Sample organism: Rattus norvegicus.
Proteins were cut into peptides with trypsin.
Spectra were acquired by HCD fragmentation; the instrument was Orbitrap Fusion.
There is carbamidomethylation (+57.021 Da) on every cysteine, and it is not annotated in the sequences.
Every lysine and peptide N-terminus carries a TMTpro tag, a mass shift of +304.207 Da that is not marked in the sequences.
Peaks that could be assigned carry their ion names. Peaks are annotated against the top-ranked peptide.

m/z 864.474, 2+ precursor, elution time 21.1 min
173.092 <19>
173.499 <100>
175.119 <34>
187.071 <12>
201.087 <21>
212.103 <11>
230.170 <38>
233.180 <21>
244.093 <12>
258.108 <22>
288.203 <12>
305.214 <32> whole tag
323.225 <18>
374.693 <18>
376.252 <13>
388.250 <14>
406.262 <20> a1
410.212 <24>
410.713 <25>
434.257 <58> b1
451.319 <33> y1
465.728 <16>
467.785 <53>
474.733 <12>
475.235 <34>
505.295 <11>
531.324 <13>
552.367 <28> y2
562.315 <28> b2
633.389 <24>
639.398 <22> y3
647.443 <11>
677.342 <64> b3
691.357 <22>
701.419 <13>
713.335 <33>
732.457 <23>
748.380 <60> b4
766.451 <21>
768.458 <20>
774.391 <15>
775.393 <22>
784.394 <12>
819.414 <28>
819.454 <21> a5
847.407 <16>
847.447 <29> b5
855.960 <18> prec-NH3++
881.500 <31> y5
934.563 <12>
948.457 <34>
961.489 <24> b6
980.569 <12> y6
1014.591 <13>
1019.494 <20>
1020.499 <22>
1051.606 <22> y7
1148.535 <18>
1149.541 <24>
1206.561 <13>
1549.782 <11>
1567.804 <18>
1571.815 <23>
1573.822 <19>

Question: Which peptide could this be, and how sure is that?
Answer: EQDAVNQSTK
Posterior probability: 99%
Close rivals: none in contention

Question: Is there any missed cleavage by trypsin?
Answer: No.

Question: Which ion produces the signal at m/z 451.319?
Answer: The ion at m/z 451.319 is y1, corresponding to the last residue (K), charge 1+.

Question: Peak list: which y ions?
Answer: y1, y2, y3, y5, y6 and y7.

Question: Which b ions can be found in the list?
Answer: b1, b2, b3, b4, b5 and b6.